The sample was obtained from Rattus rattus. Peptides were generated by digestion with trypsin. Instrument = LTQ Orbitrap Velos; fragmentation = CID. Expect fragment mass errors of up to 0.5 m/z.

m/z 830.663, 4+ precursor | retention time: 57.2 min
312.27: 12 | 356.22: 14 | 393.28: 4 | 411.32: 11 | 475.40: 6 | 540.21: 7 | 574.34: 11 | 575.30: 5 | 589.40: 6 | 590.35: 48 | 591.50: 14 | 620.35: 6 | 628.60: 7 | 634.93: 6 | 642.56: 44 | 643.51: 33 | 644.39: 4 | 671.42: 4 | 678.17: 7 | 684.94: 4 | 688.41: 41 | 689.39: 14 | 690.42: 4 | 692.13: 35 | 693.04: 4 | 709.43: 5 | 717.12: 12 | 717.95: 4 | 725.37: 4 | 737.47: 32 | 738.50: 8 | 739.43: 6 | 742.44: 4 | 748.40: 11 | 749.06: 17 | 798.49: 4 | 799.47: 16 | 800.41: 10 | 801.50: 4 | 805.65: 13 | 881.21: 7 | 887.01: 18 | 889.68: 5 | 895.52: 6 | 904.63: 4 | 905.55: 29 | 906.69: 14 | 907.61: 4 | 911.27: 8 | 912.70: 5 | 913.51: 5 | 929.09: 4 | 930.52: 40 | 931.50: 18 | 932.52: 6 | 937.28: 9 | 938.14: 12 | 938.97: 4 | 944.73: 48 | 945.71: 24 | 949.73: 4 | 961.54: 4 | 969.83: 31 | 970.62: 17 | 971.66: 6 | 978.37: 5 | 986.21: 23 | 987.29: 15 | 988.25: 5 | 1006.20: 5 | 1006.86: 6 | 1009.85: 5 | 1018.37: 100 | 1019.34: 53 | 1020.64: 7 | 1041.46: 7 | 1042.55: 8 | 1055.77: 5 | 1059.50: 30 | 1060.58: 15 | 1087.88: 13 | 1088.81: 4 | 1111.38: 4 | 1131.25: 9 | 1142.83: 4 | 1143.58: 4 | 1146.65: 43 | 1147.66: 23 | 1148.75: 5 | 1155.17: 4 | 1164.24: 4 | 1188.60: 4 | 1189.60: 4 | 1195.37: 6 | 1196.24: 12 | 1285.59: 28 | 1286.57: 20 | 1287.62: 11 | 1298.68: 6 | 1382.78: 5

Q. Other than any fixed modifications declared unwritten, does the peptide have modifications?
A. Modified: yes (an iTRAQ 8-plex tag on the N-terminus and oxidation on M15).

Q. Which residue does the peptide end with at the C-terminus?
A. R, arginine.

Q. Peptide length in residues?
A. Length: 25 residues.

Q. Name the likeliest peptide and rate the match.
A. (itraq8)-GLDFPAIQHVINYDM(ox)PEEIENYVHR 0.99

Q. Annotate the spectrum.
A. 312.27 [y2 +HR], 411.32 [y3 +V], 574.34 [y4 +Y], 688.41 [y5 +N], 930.52 [y7 +IE], 1059.50 [y8 +E], 1188.60 [y9 +E], 1285.59 [y10 +P], 717.12 [y11^2 +M(ox)], 969.83 [y15^2], 1087.88 [y17^2 +HV], 475.40 [b2 +(itraq8)-GL], 590.35 [b3 +D], 737.47 [b4 +F], 905.55 [b6 +PA], 1146.65 [b8 +IQ], 642.56 [b9^2 +H], 1382.78 [b10 +V], 692.13 [b10^2], 748.40 [b11^2 +I], 805.65 [b12^2 +N], 887.01 [b13^2 +Y], 944.73 [b14^2 +D], 1018.37 [b15^2 +M(ox)], 1131.25 [b17^2 +PE], 393.28 [y3-H2O], 799.47 [y6-H2O], 1042.55 [y8-NH3], 709.43 [a4], 575.30 [y4+i], 591.50 [b3+i], 689.39 [y5+i], 738.50 [b4+i], 906.69 [b6+i], 931.50 [y7+i], 1060.58 [y8+i], 1147.66 [b8+i], 1189.60 [y9+i], 1286.57 [y10+i]

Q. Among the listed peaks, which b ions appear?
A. b2, b3, b4, b6, b8, b9, b10, b11, b12, b13, b14, b15 and b17.

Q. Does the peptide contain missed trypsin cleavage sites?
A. None present.